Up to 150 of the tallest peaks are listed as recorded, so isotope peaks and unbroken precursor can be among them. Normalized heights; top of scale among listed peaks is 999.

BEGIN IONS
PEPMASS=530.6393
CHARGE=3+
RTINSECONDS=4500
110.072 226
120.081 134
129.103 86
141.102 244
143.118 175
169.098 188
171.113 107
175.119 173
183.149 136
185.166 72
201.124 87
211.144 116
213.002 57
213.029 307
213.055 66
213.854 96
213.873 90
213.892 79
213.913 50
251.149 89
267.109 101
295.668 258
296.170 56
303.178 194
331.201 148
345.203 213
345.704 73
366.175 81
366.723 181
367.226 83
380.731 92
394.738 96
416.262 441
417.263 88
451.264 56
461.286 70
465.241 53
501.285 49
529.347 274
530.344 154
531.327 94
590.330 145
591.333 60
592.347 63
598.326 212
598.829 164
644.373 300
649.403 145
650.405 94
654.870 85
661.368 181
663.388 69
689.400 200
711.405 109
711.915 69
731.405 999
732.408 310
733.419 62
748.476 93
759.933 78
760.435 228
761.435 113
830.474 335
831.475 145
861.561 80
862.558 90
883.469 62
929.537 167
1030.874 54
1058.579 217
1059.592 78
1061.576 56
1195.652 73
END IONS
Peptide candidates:
1. APIIHEVVSDLLQR (confidence 0.99)
Calculated mass: 1588.8937 Da | Matched intensity: 60% | Bonds covered: 12 of 13 | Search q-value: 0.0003 | Source protein: Sterol 26-hydroxylase, mitochondrial (cyp27a2, A0AC58JTG1) | Species: Danio rerio | Measured neutral mass: 1588.896 Da | Specificity: one end was not made by the enzyme
Peak annotations: imm H at 110.072, a2 at 141.102, b2 at 169.098, y1 at 175.119, internal PI-CO at 183.149, internal PI at 211.144, internal IH at 251.149, internal HE at 267.109, y2 at 303.178, internal HEV at 366.175, y3 at 416.262, y3 M+1 at 417.263, internal PIIH at 461.286, internal PIIHE at 590.330, internal PIIHE M+1 at 591.333, y10++ at 598.326, y10++ M+1 at 598.829, y5 at 644.373, y11++ at 654.870, b6 at 661.368, internal PIIHEV at 689.400, y12++ at 711.405, y6 at 731.405, y6 M+1 at 732.408, y13++ at 759.933, b7 at 760.435, b7 M+1 at 761.435, y7 at 830.474, y7 M+1 at 831.475, y8 at 929.537, y9 at 1058.579, y9 M+1 at 1059.592, y10 at 1195.652

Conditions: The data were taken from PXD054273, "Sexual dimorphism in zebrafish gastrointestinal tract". Sampled organism(s): Danio rerio. The sample: material: gastrointestinal tract. Protease used: trypsin. Spectra were recorded on Q Exactive HF using HCD fragmentation.